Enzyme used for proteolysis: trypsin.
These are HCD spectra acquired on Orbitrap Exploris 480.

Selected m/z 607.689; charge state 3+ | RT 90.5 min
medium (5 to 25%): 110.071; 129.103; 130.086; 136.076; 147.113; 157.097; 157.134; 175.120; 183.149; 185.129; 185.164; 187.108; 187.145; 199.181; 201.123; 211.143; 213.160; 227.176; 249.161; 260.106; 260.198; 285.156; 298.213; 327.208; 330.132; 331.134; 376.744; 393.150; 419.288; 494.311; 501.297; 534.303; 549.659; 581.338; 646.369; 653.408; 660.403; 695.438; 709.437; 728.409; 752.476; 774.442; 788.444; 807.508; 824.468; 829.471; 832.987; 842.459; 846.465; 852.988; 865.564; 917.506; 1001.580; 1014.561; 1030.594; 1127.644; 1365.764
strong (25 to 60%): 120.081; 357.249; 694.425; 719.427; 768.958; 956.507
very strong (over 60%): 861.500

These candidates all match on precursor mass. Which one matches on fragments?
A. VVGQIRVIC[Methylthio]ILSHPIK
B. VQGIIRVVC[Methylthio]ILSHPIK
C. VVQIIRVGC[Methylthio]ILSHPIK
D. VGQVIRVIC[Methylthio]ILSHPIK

Best fit: D

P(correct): 0.99
Identified fragments:
* 147.11 = y1
* 260.20 = y2
* 357.25 = y3
* 494.31 = y4
* 581.34 = y5
* 694.43 = y6
* 807.51 = y7
* 956.51 = y8
* 719.43 = y12^2+
* 768.96 = y13^2+
* 832.99 = y14^2+
* 861.50 = y15^2+
* 157.10 = b2
* 285.16 = b3
* 653.41 = b6
* 327.21 = b6^2+
* 752.48 = b7
* 376.74 = b7^2+
* 865.56 = b8
* 1014.56 = b9
* 1127.64 = b10
* 130.09 = y1-NH3
* 824.47 = y14-NH3^2+
* 852.99 = y15-NH3^2+
* 829.47 = b15-NH3^2+
* 129.10 = a2
* 183.15 = int(PI-CO)
* 185.16 = int(VI-CO)
* 199.18 = int(IL-CO)
* 201.12 = int(LS)
* 211.14 = int(PI)
* 213.16 = int(VI)
* 227.18 = int(IL)
* 110.07 = imm H